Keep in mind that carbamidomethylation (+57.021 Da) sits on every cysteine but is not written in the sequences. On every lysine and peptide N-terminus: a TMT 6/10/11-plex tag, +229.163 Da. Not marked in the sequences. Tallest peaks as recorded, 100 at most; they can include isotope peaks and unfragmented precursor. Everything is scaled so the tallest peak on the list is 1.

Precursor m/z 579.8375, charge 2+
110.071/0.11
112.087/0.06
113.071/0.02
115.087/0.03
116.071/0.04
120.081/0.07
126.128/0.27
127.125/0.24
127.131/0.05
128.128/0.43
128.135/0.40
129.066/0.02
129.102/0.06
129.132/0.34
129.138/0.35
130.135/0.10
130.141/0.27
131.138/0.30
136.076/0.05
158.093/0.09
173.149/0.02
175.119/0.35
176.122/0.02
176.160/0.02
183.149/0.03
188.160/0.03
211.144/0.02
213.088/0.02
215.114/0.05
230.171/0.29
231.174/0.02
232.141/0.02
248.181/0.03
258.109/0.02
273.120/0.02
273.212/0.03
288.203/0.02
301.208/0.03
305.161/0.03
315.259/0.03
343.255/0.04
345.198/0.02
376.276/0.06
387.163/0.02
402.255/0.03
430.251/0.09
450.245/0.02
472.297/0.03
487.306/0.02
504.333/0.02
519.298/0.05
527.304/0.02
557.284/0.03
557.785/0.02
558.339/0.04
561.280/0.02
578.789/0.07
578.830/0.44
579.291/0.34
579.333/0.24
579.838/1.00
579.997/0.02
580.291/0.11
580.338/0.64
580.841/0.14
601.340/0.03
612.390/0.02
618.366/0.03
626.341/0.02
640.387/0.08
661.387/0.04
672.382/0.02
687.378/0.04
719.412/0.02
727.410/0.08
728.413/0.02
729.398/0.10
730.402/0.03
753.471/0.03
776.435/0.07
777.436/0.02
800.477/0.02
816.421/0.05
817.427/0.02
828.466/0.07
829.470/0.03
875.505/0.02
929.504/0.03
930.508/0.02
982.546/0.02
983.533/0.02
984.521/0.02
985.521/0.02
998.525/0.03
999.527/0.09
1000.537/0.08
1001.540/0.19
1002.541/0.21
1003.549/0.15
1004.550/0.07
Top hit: LEEAGVVGR
Confidence in the match: 0.99
Mods: only the fixed ones
Chemical formula: C47[13C]4H88N13[15N]O16
Theoretical neutral mass: 1157.6607 Da
Bond coverage: 8 of 8
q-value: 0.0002
Measured neutral mass: 1157.660 Da
Residues the ladder does not order: none
Peaks accounted for: imm. R-NH3 = 112.087, reporter = 126.128, reporter = 127.125, reporter = 127.131, reporter = 128.128, reporter = 128.135, reporter = 129.132, reporter = 129.138, reporter = 130.135, reporter = 130.141, reporter = 131.138, y1-NH3 = 158.093, y1 = 175.119, y1 13C = 176.122, y2-NH3 = 215.114, intact tag = 230.171, intact tag 13C = 231.174, y2 = 232.141, int EAG = 258.109, a1 = 315.259, b1 = 343.255, b2 = 472.297, y6 = 558.339, precursor++ = 579.838, precursor++ 13C = 580.338, precursor++ 13C2 = 580.841, b3 = 601.340, b4 = 672.382, y7 = 687.378, b5 = 729.398, b5 13C = 730.402, a6 = 800.477, y8 = 816.421, y8 13C = 817.427, b6 = 828.466, b6 13C = 829.470

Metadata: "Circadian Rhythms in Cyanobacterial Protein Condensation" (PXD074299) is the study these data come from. Species: Synechococcus elongatus PCC 7942 = FACHB-805. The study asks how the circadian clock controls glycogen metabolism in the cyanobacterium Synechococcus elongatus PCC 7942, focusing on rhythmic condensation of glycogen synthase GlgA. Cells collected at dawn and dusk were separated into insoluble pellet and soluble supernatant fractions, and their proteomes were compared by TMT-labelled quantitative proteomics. The sample: strain: PCC 7942; time: dawn; extract: soluble supernatant fraction. Proteins were subjected to digestion with trypsin. These are HCD spectra acquired on Orbitrap Fusion Lumos.